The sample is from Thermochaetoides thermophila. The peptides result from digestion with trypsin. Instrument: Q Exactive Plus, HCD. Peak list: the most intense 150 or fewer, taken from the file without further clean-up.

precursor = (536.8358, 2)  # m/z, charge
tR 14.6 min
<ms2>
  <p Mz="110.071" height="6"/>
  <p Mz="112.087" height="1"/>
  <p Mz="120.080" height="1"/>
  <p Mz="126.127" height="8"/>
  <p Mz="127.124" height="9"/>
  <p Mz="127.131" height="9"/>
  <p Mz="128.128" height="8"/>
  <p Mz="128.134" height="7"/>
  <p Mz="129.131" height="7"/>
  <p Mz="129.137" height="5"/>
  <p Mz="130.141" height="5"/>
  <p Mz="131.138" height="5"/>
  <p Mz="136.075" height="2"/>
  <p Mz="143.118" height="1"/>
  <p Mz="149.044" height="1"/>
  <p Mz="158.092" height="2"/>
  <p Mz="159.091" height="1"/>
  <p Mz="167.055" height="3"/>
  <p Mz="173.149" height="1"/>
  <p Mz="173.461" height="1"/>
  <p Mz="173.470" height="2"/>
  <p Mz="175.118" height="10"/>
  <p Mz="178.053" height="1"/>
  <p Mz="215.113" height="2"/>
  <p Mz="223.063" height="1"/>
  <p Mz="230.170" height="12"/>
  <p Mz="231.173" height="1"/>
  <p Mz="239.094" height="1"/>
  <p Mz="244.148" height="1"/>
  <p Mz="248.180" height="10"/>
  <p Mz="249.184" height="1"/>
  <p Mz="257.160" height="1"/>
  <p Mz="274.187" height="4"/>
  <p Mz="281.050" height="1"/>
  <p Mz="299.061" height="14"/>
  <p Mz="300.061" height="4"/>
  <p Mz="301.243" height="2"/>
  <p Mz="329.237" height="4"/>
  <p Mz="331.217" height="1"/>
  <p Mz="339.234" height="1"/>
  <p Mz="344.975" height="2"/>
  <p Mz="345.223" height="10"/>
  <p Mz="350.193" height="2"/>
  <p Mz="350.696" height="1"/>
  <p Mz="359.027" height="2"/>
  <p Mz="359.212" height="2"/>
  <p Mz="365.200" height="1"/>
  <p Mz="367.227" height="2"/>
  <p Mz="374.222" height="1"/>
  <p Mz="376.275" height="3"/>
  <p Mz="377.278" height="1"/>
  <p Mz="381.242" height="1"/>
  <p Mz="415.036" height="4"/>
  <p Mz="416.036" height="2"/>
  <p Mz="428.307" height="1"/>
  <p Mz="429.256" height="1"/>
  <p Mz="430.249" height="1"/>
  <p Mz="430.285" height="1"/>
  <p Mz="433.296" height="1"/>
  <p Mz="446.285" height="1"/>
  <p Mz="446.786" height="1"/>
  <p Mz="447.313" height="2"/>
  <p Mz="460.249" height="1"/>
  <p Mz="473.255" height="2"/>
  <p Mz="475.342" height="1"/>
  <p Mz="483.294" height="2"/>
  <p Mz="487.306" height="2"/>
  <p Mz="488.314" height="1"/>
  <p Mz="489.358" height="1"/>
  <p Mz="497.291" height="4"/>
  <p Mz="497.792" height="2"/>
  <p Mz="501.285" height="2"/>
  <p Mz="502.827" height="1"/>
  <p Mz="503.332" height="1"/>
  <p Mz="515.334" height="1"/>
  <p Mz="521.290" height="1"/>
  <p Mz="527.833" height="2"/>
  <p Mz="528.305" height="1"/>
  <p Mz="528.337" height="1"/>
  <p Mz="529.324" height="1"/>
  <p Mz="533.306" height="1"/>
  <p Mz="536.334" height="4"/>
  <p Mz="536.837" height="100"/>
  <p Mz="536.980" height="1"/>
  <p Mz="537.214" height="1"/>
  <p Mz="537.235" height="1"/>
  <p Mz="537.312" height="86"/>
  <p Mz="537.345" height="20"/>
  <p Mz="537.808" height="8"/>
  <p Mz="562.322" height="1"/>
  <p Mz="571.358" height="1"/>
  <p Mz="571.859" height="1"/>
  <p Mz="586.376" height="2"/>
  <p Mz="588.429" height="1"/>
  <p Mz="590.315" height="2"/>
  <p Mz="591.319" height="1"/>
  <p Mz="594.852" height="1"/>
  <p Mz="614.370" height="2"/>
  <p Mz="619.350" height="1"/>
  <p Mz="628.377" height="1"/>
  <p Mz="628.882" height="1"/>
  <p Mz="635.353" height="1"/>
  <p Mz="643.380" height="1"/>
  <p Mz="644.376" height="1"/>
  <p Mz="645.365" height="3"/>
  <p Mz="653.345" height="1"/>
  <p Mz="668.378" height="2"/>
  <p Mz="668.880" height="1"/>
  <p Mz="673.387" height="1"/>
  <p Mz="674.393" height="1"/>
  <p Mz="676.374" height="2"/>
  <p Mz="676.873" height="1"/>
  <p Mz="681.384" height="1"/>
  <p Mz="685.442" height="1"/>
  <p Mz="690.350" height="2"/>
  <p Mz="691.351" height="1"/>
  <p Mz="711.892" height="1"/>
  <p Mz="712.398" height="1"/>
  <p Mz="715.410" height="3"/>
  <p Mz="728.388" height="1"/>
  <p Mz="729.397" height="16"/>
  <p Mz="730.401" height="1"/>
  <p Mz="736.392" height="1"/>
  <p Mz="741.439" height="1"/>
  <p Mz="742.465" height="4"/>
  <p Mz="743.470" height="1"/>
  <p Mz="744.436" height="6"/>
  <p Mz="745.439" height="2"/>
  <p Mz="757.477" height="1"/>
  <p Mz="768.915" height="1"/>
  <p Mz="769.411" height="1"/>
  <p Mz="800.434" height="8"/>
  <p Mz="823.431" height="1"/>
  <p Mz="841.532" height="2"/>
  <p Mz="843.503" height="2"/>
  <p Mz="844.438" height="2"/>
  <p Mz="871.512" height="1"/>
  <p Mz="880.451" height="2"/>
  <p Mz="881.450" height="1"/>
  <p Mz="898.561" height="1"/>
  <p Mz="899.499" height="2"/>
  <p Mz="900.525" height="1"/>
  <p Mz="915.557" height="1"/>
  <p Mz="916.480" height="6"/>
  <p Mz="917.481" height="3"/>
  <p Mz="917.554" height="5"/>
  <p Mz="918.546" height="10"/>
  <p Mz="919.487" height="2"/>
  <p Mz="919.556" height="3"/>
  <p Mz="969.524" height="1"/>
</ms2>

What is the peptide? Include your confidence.
(tmt)-VVGTVGVGR
How sure: near certain

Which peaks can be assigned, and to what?
- y1, 175.12
- y7, 645.37
- y8, 744.44
- b1, 329.24
- b2, 428.31
- b4, 586.38
- b5, 685.44
- b6, 742.47
- b7, 841.53
- b8, 898.56
- y1-NH3, 158.09
- y2-NH3, 215.11
- a1, 301.24
- precursor-H2O 2+, 527.83
- precursor 2+, 536.84
- Imm-R-NH3, 112.09
- cleaved tag, 230.17
- tag reporter, 126.13
- tag reporter, 127.12
- tag reporter, 127.13
- tag reporter, 128.13
- tag reporter, 128.13
- tag reporter, 129.13
- tag reporter, 129.14
- tag reporter, 130.14
- tag reporter, 131.14
- cleaved tag iso1, 231.17
- precursor-H2O 2+ iso1, 528.34
- b6 iso1, 743.47
- y8 iso1, 745.44